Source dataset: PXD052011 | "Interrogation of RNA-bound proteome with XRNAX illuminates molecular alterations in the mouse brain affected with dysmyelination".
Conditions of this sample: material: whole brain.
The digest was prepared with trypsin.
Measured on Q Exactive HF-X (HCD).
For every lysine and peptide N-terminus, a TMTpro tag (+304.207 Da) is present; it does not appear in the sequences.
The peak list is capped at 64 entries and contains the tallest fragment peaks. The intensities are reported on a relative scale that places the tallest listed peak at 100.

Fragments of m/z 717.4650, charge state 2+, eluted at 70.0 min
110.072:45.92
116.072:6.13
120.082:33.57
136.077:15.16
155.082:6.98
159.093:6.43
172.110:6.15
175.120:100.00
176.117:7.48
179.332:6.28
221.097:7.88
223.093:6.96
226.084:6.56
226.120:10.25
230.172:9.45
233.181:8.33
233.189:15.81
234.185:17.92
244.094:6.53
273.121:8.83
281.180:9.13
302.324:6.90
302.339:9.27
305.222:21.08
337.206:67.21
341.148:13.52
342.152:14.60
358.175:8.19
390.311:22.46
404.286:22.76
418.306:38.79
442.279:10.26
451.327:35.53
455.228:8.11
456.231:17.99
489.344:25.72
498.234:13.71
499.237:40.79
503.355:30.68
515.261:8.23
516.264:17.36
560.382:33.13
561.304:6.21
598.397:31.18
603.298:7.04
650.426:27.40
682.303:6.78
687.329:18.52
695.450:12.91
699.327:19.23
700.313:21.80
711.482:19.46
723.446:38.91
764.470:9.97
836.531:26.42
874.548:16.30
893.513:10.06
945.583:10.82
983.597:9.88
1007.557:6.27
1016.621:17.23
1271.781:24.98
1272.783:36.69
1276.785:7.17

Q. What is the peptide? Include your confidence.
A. IAAYLFK - 0.99

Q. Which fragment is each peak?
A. imm F at 120.082 | imm Y at 136.077 | a1 at 390.311 | b1 at 418.306 | y1 at 451.327 | b2 at 489.344 | b3 at 560.382 | y2 at 598.397 | a4 at 695.450 | y3 at 711.482 | b4 at 723.446 | b5 at 836.531 | y4 at 874.548 | y5 at 945.583 | b6 at 983.597 | y6 at 1016.621

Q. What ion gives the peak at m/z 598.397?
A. m/z 598.397 is labelled y2, which refers to the last 2 residues (FK), charge 1+.

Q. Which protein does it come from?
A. Clathrin heavy chain 1 (Cltc, Q68FD5), residues 1510 to 1516; number of other genes with the same peptide: 1.

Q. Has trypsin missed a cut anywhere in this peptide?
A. No.